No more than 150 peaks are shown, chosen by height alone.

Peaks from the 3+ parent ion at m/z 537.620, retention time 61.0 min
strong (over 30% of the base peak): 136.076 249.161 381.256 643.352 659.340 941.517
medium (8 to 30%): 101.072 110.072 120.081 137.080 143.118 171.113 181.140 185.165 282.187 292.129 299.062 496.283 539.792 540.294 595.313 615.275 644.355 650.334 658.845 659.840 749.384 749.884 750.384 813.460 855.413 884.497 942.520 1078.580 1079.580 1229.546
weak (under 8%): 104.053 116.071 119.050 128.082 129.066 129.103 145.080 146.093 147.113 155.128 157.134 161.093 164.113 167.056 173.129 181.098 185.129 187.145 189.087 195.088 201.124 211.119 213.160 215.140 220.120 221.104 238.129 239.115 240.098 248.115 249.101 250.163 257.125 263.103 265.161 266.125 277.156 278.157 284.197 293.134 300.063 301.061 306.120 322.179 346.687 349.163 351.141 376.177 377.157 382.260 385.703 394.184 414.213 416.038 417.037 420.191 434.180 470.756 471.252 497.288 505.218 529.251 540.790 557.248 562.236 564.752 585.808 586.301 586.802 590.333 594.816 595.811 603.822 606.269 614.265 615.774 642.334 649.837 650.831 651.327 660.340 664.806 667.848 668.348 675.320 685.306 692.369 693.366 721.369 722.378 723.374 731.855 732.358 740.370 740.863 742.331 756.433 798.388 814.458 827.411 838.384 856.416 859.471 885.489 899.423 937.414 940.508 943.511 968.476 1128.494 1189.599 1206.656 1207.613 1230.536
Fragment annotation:
101.07,imm Q
110.07,imm H
120.08,imm F
129.07,int(GA)
136.08,imm Y
137.08,imm Y isotope
143.12,int(GL-CO)
164.11,y1-NH3
171.11,int(GL)
173.13,int(VT-CO)
181.14,y1
195.09,int(HG)
201.12,int(VT)
238.13,int(QH-CO)
249.16,a2
250.16,a2 isotope
257.13,int(QQ)
263.10,int(FD)
265.16,y2-NH3
266.13,int(QH)
277.16,b2
278.16,b2 isotope
282.19,y2
292.13,int(YQ)
293.13,int(YQ) isotope
322.18,y5²⁺
381.26,y3
382.26,y3 isotope
394.18,int(QQH)
420.19,int(YQQ)
496.28,y4
497.29,y4 isotope
539.79,y10²⁺
540.29,y10²⁺ isotope
540.79,y10²⁺ 2nd isotope
557.25,int(YQQH)
594.82,y11-H2O²⁺
595.31,y11-NH3²⁺
595.81,y11-NH3²⁺ isotope
603.82,y11²⁺
643.35,y5
644.36,y5 isotope
658.85,y12-H2O²⁺
659.34,y12-NH3²⁺
659.84,y12-NH3²⁺ isotope
660.34,y12-NH3²⁺ 2nd isotope
667.85,y12²⁺
668.35,y12²⁺ isotope
740.86,y13-NH3²⁺
749.38,y13²⁺
749.88,y13²⁺ isotope
750.38,y13²⁺ 2nd isotope
756.43,y6
798.39,b7
813.46,y7
814.46,y7 isotope
838.38,b8-NH3
855.41,b8
856.42,b8 isotope
884.50,y8
941.52,y9
942.52,y9 isotope
1078.58,y10
1079.58,y10 isotope
1189.60,y11-NH3
Match: LYQQHGAGLFDVTR(+6.02)
Match confidence: near certain
Theoretical neutral mass: 1609.8308 Da | Share of listed intensity explained: 72% | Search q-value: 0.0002 | Protein: Tripeptidyl-peptidase 1 (TPP1, O14773) | Residues: 507-520 | Protein's organism: Homo sapiens | Observed mass: 1609.838 Da | Order not fixed by the main ion series: none

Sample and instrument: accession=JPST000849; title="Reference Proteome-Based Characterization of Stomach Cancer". Species sampled: Homo sapiens. Conditions of this sample: strain: SNU-16; material: cells; health: stomach cancer; fraction: fraction 6. Proteolysis was carried out with trypsin. Run on Q Exactive, fragmented with HCD.